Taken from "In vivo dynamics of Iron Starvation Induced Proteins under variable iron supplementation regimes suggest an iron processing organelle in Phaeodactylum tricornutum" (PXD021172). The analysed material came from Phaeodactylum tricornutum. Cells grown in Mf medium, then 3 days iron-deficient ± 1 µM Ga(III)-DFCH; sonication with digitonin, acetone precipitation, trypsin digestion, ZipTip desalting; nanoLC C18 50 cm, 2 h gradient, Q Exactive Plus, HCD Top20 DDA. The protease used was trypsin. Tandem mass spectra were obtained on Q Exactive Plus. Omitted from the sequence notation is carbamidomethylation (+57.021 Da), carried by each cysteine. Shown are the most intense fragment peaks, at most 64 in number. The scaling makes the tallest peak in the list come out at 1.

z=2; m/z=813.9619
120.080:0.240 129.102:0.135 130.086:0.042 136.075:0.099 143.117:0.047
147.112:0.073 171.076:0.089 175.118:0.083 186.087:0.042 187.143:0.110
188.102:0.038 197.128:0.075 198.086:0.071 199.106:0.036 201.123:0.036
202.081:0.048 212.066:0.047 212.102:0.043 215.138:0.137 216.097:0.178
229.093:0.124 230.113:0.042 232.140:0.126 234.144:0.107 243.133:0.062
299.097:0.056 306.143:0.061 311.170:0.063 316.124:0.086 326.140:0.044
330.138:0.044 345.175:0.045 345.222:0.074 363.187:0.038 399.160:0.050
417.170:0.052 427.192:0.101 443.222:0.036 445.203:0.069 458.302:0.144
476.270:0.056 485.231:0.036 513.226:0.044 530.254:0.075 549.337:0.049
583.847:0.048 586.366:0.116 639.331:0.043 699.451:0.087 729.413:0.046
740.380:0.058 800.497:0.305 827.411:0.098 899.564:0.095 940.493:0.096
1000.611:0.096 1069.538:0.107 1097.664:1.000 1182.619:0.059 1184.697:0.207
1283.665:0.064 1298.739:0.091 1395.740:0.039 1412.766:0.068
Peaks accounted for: {"y1": 175.12, "y2": 232.14, "y3": 345.22, "y4": 458.30, "y5": 586.37, "y6": 699.45, "y7": 800.50, "y8": 899.56, "y9": 1000.61, "y10": 1097.66, "y10 2+": 549.34, "y11": 1184.70, "y12": 1298.74, "y13": 1412.77, "b2": 215.14, "b4": 443.22, "b5": 530.25, "y11-H2O 2+": 583.85, "y13-NH3": 1395.74, "b2-H2O": 197.13, "b3-H2O": 311.17, "b5-NH3": 513.23, "a2": 187.14, "int. TN-CO": 188.10, "int. TN-H2O": 198.09, "int. PT": 199.11, "int. TV": 201.12, "int. NS": 202.08, "int. TN": 216.10, "int. NN": 229.09, "int. NNS": 316.12, "int. TNN": 330.14, "int. TNNS": 417.17}
Peptide: ITNNSPTVTIQLLGR, 99%
Precursor mass error: -0.5 ppm; Explained intensity: 64%; Bond coverage: 13 of 14